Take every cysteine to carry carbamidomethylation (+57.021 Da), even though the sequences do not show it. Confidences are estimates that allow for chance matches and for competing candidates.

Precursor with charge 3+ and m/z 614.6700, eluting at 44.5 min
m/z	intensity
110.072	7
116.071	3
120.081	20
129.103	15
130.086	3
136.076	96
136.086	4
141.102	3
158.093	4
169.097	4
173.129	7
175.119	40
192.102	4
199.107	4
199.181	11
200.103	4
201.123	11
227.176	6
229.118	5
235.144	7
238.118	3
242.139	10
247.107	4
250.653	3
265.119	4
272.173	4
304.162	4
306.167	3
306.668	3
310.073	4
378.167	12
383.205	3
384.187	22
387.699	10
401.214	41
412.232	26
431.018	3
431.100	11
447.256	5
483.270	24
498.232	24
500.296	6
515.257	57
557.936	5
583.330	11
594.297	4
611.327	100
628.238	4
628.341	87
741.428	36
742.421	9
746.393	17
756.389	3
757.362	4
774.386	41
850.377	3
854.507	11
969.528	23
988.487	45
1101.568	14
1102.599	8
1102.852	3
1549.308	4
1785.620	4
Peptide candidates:
1. RSPAAQYVDLLLNPER | 90%
Mass error: +4.7 ppm
Intensity explained: 83%
Bonds covered: 12 of 15
Source protein: ERO1-like protein beta (ERO1B, Q86YB8)
Precursor neutral mass: 1840.988 Da
Residues the ladder does not order: R1-A4
Fragment assignments:
* 611.327 = b6
* 136.076 = imm(Y)
* 628.341 = y5
* 515.257 = y4
* 988.487 = b9
* 401.214 = y3
* 774.386 = b7
* 175.119 = y1
* 741.428 = y6
* 412.232 = b4
* 483.270 = b5
* 498.232 = y4-NH3
* 969.528 = y8
* 384.187 = y3-NH3
* 746.393 = a7
* 1101.568 = b10
* 378.167 = int YVD
* 854.507 = y7
* 201.123 = int DL-CO
* 199.181 = int LL-CO
* 583.330 = a6
* 387.699 = b7²⁺
* 242.139 = b5²⁺
* 227.176 = int LL
* 229.118 = int DL
* 594.297 = b6-NH3
* 158.093 = y1-NH3
* 200.103 = int AQ
* 169.097 = int PA
* 304.162 = y2
* 757.362 = b7-NH3
* 141.102 = int PA-CO
* 306.167 = b6²⁺
* 383.205 = y3-H2O

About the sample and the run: Taxon: Homo sapiens. Fragmentation mode: HCD.